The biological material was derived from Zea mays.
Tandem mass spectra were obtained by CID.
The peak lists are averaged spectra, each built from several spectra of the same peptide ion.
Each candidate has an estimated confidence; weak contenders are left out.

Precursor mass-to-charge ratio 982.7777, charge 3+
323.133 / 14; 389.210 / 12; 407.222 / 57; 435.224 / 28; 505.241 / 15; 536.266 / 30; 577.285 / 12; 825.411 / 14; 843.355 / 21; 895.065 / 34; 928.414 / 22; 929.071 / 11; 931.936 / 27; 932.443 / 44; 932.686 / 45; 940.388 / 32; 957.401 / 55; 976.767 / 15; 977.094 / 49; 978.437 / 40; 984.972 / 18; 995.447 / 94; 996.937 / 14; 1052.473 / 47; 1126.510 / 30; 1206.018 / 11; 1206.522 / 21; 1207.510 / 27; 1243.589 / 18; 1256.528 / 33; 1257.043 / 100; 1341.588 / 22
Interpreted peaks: y4 505.241 | y18 2+ 995.447 | y19 2+ 1052.473 | y21 2+ 1206.018 | y22 2+ 1256.528 | y24 2+ 1341.588 | y25 3+ 928.414 | b4 435.224 | b5 536.266 | b7 843.355 | b8 957.401 | b8-NH3 940.388 | a4 407.222 | p-H2O 3+ 976.767 | p-NH3 3+ 977.094 | y21 2+ 13C 1206.522
Suggested sequence: YTGITC[Carbamidomethyl]FNPGSFANDSTFAAYRPC[Carbamidomethyl]TK
Assignment confidence: weak
Other possibilities: none close